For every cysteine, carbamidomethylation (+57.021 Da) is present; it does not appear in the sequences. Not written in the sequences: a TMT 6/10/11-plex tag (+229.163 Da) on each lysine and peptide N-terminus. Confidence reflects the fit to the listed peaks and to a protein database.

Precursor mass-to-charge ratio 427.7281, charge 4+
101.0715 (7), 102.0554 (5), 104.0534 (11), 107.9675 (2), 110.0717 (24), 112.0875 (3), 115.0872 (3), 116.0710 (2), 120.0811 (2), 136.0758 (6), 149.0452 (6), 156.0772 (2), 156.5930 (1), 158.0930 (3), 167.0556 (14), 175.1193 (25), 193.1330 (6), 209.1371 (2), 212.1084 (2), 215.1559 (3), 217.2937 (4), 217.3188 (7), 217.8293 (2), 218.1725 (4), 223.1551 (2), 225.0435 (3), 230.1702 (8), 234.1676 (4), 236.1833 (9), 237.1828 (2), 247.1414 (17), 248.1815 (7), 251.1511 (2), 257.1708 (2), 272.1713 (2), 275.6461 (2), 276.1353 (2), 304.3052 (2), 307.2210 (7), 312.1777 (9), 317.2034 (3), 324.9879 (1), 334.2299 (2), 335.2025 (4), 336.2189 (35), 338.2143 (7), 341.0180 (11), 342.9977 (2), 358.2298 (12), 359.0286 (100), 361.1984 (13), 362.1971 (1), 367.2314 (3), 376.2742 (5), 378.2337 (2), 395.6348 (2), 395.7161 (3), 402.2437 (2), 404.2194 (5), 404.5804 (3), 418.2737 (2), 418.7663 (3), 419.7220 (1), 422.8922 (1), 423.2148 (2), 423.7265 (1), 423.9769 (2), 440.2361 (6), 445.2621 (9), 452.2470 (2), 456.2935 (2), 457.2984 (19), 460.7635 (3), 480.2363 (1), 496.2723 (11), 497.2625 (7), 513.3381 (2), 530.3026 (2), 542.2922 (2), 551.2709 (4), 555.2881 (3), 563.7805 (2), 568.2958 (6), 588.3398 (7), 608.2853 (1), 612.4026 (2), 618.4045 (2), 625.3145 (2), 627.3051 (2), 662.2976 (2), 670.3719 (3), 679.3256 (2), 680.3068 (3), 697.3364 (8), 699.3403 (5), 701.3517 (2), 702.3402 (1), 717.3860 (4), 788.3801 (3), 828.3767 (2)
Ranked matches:
* SQPQHLYQGQHR 99%
Formula: C71[13C]4H115N24[15N]O21
Calculated mass: 1706.8804 Da
Precursor error: +1.7 ppm
Matched intensity: 24%
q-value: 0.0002
Neutral mass: 1706.883 Da
Marked peaks:
101.0715	imm. Q
110.0717	imm. H
112.0875	imm. R-NH3
136.0758	imm. Y
156.5930	y2(2+)
158.0930	y1-NH3
175.1193	y1
212.1084	y3-NH3(2+)
230.1702	whole tag
312.1777	y2
317.2034	b1
404.2194	b5(2+)
423.2148	y3-NH3
440.2361	y3
445.2621	b2
452.2470	b6-NH3(2+)
460.7635	b6(2+)
480.2363	y4-NH3
497.2625	y4
542.2922	b7(2+)
608.2853	y5-NH3
625.3145	y5
670.3719	b4
788.3801	y6

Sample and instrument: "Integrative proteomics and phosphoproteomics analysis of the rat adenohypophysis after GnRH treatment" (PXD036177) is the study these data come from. The material is from Rattus norvegicus. Sample details: material: adenohypophysis; multiplexed conditions: negative control and GnRH (gonadorelin) treated. Proteolysis: trypsin. MS instrument: Q Exactive HF | fragmentation: HCD.